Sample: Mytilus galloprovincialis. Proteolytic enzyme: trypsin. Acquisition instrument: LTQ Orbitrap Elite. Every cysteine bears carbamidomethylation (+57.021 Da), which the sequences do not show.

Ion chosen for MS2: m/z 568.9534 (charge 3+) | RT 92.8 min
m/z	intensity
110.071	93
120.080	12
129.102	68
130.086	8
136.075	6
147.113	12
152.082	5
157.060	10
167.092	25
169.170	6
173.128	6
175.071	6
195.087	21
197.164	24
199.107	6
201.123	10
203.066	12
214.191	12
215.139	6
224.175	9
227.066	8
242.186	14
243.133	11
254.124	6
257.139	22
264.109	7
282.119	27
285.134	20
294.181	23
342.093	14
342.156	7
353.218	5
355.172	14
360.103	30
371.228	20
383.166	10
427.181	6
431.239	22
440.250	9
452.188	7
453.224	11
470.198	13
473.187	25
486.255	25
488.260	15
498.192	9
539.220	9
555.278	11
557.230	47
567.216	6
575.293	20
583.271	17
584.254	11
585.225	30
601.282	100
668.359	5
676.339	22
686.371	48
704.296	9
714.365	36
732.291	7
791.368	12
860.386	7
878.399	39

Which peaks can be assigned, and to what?
y1 147.11 | y2 294.18 | y3 431.24 | y4 488.26 | y5 575.29 | y6 676.34 | y7 791.37 | y8 878.40 | b2 242.19 | b3 371.23 | b4 486.26 | b5 601.28 | b6 714.37 | y1-H2O 129.10 | y1-NH3 130.09 | y8-H2O 860.39 | b2-H2O 224.18 | b3-H2O 353.22 | b5-H2O 583.27 | b5-NH3 584.25 | a2 214.19 | a6 686.37 | int. GH-CO 167.09 | int. IS-CO 173.13 | int. SD-CO 175.07 | int. GH 195.09 | int. IS 201.12 | int. SD 203.07 | int. LE-CO 215.14 | int. LE 243.13 | int. HF-CO 257.14 | int. SGH-H2O 264.11 | int. SGH 282.12 | int. HF 285.13 | int. EDD-H2O 342.09 | int. GHF 342.16 | int. EDD 360.10 | int. TSGH 383.17 | int. LEDD 473.19 | Imm-H 110.07 | Imm-F 120.08

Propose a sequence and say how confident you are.
KLEDDIISDTSGHFK
Confidence in the match: 0.99
Other candidates: none

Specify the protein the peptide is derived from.
Annexin (MGAL_10B077544, A0A8B6CAA6), residues 303 to 317 (shared; other genes: 1).

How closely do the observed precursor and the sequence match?
theoretical_mz=568.9528; error=+1.0 ppm.

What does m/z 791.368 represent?
At m/z 791.368 the ion is y7, which denotes the last 7 residues (DTSGHFK), charge 1+.

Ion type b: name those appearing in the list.
b2, b3, b4, b5 and b6.